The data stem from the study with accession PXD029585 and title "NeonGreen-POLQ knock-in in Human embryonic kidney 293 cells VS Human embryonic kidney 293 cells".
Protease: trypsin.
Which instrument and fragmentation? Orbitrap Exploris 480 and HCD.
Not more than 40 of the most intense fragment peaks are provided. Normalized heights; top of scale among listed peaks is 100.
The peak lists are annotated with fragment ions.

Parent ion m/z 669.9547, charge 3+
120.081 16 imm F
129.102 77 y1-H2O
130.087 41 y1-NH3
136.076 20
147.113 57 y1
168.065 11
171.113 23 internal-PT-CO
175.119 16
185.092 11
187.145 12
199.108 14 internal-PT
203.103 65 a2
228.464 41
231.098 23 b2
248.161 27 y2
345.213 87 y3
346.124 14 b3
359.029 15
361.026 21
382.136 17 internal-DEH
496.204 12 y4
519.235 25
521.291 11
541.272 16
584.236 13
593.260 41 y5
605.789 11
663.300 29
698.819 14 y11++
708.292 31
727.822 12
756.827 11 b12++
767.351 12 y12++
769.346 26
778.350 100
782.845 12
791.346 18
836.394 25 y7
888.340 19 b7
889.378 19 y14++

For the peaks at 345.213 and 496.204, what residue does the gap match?
The two peaks differ by 150.991; this matches cysteine (C) with trioxidation, residue mass 150.994.

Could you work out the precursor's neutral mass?
2006.842 Da, calculated as (m/z − 1.00728) × 3.

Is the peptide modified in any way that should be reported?
Yes - trioxidation on C13.

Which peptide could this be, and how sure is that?
TEDEHFEFHSRPC[Trioxidation]PTK
Assignment confidence: 90%

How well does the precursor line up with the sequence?
The calculated m/z comes out at 669.9549, for an error of -0.3 ppm.

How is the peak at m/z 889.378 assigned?
m/z: 889.378 | Ion: y14++ | Description: the last 14 residues (DEHFEFHSRPCPTK), charge 2+

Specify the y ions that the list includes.
y1, y2, y3, y4, y5, y7, y11, y12 and y14.

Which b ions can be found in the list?
b2, b3, b7 and b12.